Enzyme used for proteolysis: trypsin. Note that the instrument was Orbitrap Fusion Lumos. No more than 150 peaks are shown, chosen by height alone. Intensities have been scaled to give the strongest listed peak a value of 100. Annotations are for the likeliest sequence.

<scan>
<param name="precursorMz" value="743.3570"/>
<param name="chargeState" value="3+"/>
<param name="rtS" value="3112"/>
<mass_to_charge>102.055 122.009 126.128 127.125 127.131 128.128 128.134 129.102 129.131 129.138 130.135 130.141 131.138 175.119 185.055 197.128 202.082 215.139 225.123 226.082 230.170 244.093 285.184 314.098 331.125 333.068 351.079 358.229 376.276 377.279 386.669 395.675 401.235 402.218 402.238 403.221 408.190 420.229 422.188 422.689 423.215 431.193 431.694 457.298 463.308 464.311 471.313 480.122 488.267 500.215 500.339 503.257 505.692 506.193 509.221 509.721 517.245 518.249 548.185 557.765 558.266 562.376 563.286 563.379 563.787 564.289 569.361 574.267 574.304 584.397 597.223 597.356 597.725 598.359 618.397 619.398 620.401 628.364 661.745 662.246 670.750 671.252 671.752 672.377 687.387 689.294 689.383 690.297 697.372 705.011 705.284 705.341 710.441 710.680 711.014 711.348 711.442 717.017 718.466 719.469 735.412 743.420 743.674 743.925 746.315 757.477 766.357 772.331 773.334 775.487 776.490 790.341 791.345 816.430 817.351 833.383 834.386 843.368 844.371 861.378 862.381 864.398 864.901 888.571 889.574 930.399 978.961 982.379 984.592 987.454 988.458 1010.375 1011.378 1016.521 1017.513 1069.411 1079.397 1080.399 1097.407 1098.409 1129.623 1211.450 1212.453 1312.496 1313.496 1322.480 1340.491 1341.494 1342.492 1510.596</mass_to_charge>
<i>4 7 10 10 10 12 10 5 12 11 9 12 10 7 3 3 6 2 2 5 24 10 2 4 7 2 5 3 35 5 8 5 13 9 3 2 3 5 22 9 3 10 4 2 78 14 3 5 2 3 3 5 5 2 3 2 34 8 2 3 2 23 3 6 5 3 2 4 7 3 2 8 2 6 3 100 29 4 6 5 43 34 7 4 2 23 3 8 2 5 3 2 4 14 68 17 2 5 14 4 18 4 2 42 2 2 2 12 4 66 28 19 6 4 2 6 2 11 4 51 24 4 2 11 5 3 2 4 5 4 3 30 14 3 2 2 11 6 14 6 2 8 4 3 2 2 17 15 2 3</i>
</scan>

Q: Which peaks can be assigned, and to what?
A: [(376.276, "y1 +K(+229.16)"), (463.308, "y2 +S"), (562.376, "y3 +V"), (619.398, "y4 +G"), (718.466, "y5 +V"), (775.487, "y6 +G"), (888.571, "y7 +I"), (402.218, "b2 +(+229.16)-GD"), (517.245, "b3 +N(+0.98)"), (574.267, "b4 +G"), (689.294, "b5 +D"), (790.341, "b6 +T"), (861.378, "b7 +A"), (1010.375, "b8 +C(+45.99)"), (1097.407, "b9 +S"), (1211.450, "b10 +N"), (1340.491, "b11 +E"), (1510.596, "b13 +IG"), (757.477, "y6-H2O"), (500.215, "b3-NH3"), (772.331, "b6-H2O"), (843.368, "b7-H2O"), (1079.397, "b9-H2O"), (1322.480, "b11-H2O"), (833.383, "a7"), (982.379, "a8"), (1069.411, "a9"), (1312.496, "a11"), (202.082, "SN internal"), (226.082, "NE-H2O internal"), (244.093, "NE internal"), (331.125, "SNE internal"), (333.068, "C(+45.99)SN-H2O internal"), (351.079, "C(+45.99)SN internal"), (480.122, "C(+45.99)SNE internal"), (102.055, "imm(E)"), (230.170, "tag ion"), (126.128, "tag reporter"), (127.125, "tag reporter"), (127.131, "tag reporter"), (128.128, "tag reporter"), (128.134, "tag reporter"), (129.131, "tag reporter"), (129.138, "tag reporter"), (130.135, "tag reporter"), (130.141, "tag reporter"), (131.138, "tag reporter"), (377.279, "y1 M+1"), (403.221, "b2 M+1"), (464.311, "y2 M+1"), (518.249, "b3 M+1"), (563.379, "y3 M+1"), (620.401, "y4 M+1"), (690.297, "b5 M+1"), (719.469, "y5 M+1"), (773.334, "b6-H2O M+1"), (776.490, "y6 M+1"), (791.345, "b6 M+1"), (834.386, "a7 M+1"), (844.371, "b7-H2O M+1"), (862.381, "b7 M+1"), (889.574, "y7 M+1"), (1011.378, "b8 M+1"), (1080.399, "b9-H2O M+1"), (1098.409, "b9 M+1"), (1212.453, "b10 M+1"), (1313.496, "a11 M+1"), (1341.494, "b11 M+1"), (1342.492, "b11 M+2")]

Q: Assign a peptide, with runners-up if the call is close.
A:
  (+229.16)-GDN(+0.98)GDTAC(+45.99)SNEIGVGVSK(+229.16) 99%